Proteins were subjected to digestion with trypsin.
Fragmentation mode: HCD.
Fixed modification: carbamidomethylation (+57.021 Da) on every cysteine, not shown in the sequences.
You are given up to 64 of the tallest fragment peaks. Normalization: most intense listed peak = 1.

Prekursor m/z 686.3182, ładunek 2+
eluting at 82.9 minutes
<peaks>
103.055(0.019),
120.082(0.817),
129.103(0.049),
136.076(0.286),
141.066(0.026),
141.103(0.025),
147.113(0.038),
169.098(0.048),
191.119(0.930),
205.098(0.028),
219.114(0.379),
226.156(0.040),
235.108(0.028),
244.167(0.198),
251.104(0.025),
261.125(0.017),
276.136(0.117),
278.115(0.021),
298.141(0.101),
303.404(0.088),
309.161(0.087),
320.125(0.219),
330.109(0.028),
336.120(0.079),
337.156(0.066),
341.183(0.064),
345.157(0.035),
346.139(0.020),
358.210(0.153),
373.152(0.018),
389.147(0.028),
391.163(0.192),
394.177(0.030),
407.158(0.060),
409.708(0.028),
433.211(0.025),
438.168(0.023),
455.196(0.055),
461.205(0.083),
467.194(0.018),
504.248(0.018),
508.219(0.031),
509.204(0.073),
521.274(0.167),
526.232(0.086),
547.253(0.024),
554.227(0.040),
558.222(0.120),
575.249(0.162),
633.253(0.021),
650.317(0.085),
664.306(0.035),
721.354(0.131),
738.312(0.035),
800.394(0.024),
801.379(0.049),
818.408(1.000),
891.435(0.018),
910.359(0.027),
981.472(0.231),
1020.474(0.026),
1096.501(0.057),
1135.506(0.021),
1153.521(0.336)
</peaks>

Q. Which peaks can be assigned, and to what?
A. 147.113 = y1 +K | 244.167 = y2 +P | 358.210 = y3 +N | 521.274 = y4 +Y | 650.317 = y5 +E | 721.354 = y6 +A | 818.408 = y7 +P | 409.708 = y7(2+) | 981.472 = y8 +Y | 1096.501 = y9 +D | 1153.521 = y10 +G | 219.114 = b2 +AF | 276.136 = b3 +G | 391.163 = b4 +D | 554.227 = b5 +Y | 129.103 = y1-H2O | 226.156 = y2-H2O | 341.183 = y3-NH3 | 504.248 = y4-NH3 | 800.394 = y7-H2O | 801.379 = y7-NH3 | 1135.506 = y10-H2O | 373.152 = b4-H2O | 191.119 = a2 | 526.232 = a5 | 141.103 = int. PA-CO | 169.098 = int. PA | 205.098 = int. FG | 261.125 = int. YP | 278.115 = int. YN | 298.141 = int. PAE | 320.125 = int. FGD | 336.120 = int. GDY | 389.147 = int. EYN-H2O | 407.158 = int. EYN | 461.205 = int. YPAE | 575.249 = int. PAEYN | 120.082 = immonium F | 136.076 = immonium Y

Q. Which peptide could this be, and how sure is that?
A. AFGDYPAEYNPK (confident)

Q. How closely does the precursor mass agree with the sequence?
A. Error in ppm: +5.5 (calculated m/z 686.3144).